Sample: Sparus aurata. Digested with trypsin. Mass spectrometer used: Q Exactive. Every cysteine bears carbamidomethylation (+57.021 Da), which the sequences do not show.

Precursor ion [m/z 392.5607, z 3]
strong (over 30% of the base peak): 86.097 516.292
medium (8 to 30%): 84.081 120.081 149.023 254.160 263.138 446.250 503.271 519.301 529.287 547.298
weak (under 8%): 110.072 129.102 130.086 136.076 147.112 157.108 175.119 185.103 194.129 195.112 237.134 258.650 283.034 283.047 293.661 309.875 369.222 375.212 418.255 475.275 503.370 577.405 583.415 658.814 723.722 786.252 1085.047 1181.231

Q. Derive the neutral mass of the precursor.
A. Neutral mass: 1174.660 Da; formula: (m/z − 1.00728) × 3.

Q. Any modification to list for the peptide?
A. No, there is none to report.

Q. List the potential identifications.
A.
1. RFAATIPRPF | almost certain, 99%

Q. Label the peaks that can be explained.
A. imm(L/I) = 86.097, y(4) = 516.292, b(5)-H2O = 529.287, internal-PR = 254.160, b(5) = 547.298, a(5) = 519.301, imm(F) = 120.081, y(2) = 263.138, b(4) = 446.250, b(3) = 375.212, a(4) = 418.255, y(4)²⁺ = 258.650